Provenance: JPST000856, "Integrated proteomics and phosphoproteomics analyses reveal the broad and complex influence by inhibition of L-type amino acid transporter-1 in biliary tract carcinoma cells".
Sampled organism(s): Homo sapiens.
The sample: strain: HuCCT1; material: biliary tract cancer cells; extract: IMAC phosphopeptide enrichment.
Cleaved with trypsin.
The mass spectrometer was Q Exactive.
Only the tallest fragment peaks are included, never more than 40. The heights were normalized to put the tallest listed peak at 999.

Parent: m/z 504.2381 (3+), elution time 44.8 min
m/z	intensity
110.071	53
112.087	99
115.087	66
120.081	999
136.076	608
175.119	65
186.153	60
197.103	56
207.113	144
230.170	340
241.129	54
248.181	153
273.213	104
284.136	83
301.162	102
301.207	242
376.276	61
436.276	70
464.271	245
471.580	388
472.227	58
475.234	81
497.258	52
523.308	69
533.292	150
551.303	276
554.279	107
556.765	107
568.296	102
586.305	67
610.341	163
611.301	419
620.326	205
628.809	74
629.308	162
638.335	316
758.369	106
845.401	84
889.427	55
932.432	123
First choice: [TMT6plex]-AYSSFGGGRGS[Phospho]R
Confidence: 90%
Alternative assignments: [TMT6plex]-AYSS[Phospho]FGGGRGSR (5%)
The doubt is over which residue is modified.
Precursor mass error: -0.2 ppm
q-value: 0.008
Protein: Eukaryotic translation initiation factor 4H (EIF4H, Q15056)
Organism: Homo sapiens
Identified fragments under the best match: imm. F (120.081); imm. Y (136.076); precursor-H3PO4+++ (471.580); tag ion (230.170); b4+ (638.335); b3+ (551.303); b2+ (464.271); b1+ (301.207); b4-H2O+ (620.326); a4+ (610.341); b3-H2O+ (533.292); y11-H3PO4++ (556.765); a1+ (273.213); y3-H3PO4+ (301.162); imm. R-NH3 (112.087); y10-H3PO4++ (475.234); a2+ (436.276); a3+ (523.308); y1+ (175.119)